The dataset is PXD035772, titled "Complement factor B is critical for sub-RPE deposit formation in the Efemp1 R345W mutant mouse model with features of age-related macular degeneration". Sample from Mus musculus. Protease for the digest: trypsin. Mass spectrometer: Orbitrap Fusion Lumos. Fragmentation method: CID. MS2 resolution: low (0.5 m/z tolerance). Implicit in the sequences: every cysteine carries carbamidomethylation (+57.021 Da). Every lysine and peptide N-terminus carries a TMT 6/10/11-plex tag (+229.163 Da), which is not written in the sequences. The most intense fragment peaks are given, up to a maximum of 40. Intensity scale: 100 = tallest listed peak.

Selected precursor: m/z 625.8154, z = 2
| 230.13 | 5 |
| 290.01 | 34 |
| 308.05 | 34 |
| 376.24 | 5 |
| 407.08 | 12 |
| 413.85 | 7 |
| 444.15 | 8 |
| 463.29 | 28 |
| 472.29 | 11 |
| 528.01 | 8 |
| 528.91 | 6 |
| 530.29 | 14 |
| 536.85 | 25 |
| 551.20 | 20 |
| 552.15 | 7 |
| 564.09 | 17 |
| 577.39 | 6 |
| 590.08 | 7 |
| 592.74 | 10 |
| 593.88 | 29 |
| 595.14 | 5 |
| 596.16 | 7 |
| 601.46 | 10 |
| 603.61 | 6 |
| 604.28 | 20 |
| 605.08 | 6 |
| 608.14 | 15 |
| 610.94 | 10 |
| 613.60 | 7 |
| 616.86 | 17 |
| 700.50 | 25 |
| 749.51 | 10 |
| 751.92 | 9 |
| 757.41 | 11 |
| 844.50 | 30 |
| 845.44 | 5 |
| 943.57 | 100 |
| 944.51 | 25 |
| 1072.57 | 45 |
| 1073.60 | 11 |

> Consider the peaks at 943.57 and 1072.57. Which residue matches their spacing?
That is a gap of 129.00, so it matches glutamate (E) (residue mass 129.04).

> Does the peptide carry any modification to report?
No.

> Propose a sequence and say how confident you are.
VSNVAGSVEC
Confidence: very strong

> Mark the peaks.
| m/z | ion |
|---|---|
| 308.05 | y2 |
| 407.08 | y3 |
| 530.29 | b3 |
| 551.20 | y5 |
| 552.15 | y5 M+1 |
| 601.46 | a4 |
| 604.28 | y6-H2O |
| 616.86 | p-H2O++ |
| 700.50 | b5 |
| 757.41 | b6 |
| 844.50 | b7 |
| 845.44 | b7 M+1 |
| 943.57 | b8 |
| 944.51 | b8 M+1 |
| 1072.57 | b9 |
| 1073.60 | b9 M+1 |

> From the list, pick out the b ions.
b3, b5, b6, b7, b8 and b9.

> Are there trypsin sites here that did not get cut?
Missed cleavages: none.

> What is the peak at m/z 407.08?
m/z 407.08, ion y3, the last 3 residues (VEC), charge 1+.